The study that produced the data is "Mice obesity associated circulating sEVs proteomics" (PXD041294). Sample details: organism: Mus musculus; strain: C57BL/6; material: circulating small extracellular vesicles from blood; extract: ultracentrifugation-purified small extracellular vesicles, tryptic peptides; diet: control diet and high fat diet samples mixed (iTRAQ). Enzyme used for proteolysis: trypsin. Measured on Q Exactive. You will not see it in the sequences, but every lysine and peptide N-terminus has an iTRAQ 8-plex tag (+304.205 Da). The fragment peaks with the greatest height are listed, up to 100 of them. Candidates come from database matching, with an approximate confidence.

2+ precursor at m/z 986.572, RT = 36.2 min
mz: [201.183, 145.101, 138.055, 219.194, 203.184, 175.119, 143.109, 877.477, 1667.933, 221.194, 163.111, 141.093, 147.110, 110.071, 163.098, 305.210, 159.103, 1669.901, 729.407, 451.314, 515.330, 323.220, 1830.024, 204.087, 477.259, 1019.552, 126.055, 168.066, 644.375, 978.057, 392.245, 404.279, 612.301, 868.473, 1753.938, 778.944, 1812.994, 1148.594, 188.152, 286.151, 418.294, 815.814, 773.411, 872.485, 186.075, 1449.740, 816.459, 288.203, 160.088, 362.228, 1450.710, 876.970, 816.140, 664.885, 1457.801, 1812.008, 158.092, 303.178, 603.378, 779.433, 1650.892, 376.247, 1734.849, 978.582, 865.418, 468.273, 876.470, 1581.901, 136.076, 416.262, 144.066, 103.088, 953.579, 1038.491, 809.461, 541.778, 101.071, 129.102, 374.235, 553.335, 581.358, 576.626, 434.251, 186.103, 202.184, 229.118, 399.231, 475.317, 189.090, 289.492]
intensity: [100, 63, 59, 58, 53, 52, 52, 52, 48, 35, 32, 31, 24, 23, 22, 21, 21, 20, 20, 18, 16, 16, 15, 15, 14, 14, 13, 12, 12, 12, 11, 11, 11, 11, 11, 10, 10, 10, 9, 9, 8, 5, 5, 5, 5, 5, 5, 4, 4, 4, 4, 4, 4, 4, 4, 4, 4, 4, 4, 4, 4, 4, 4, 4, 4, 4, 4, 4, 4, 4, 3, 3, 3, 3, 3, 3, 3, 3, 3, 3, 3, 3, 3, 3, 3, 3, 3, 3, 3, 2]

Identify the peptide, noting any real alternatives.
- SKEFVEEVIQR (confident, 99%)

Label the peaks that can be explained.
  101.07 immonium Q
  158.09 y1-17
  175.12 y1
  286.15 y2-17
  303.18 y2
  392.25 b1
  399.23 y3-17
  416.26 y3
  515.33 y4
  644.38 y5
  664.89 b6^2
  729.41 b7^2
  773.41 y6
  778.94 b8^2
  872.49 y7
  953.58 b3
  978.06 prec-17^2
  1019.55 y8
  1148.59 y9
  1457.80 b7

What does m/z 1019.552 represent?
The peak at m/z 1019.552 is assigned to y8, which represents the last 8 residues (FVEEVIQR), charge 1+.

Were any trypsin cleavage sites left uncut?
1 missed: after K2.

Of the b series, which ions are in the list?
b1, b3, b6, b7 and b8.